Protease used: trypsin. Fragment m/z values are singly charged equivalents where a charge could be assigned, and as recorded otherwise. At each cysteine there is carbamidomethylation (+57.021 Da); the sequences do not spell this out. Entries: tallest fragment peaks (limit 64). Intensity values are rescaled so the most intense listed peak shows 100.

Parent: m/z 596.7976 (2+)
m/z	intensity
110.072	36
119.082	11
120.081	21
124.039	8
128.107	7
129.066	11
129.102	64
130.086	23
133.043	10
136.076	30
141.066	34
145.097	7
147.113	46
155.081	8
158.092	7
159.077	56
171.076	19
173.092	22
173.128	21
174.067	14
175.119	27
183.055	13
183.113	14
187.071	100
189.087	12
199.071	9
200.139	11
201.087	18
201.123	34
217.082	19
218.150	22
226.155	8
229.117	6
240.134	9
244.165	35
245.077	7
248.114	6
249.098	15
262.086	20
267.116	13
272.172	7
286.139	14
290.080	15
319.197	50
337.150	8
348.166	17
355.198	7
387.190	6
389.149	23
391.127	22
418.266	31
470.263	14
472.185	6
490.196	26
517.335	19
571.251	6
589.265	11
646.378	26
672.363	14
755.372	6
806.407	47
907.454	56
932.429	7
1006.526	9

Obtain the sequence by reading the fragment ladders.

The neutral mass is 1191.581 Da for the 2+ precursor at m/z 596.7976.

y series | from C-terminus | start H2O + H+ (19.018):
y1 147.113: +128.095 = K
y2 218.150: +71.037 = A
y3 319.197: +101.047 = T
y4 418.266: +99.069 = V
y5 517.335: +99.069 = V
y6 646.378: +129.043 = E
y7 806.407: +160.029 = C(+57.02)
y8 907.454: +101.047 = T
y9 1006.526: +99.072 = V
Delta mass, final y ion to intact peptide (MH+): 186.06 = a gap consistent with W, or A + D, or E + G

Beginning at a proton (1.007), read the b ions from the N-terminus:
b ion 187.071: +186.064 = a gap consistent with W, or A + D, or E + G
b ion 286.139: +99.068 = V
b ion 387.190: +101.051 = T

Result: [gap 186.064]VTCEVVTAK, incomplete where a mass is shown.

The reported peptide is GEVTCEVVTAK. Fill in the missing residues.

GE accounts for the 186.064 gap (calc. 186.064).
The whole peptide comes to 1191.581 Da, against 1191.581 measured.

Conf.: 99%
Ion assignments: y1-H2O = 129.102 | y1-NH3 = 130.086 | imm. C(cam) = 133.043 | internal TA-CO = 145.097 | y1 = 147.113 | internal TA-H2O = 155.081 | a2 = 159.077 | internal TA = 173.092 | b2 = 187.071 | y2-H2O = 200.139 | y2-NH3 = 201.123 | y2 = 218.150 | internal EV = 229.117 | internal TC = 262.086 | b3 = 286.139 | internal CE = 290.080 | y3 = 319.197 | b4 = 387.190 | internal CEV = 389.149 | internal TCE = 391.127 | y4 = 418.266 | internal EVTC = 490.196 | y5 = 517.335 | y6 = 646.378 | y7 = 806.407 | y8 = 907.454 | y9 = 1006.526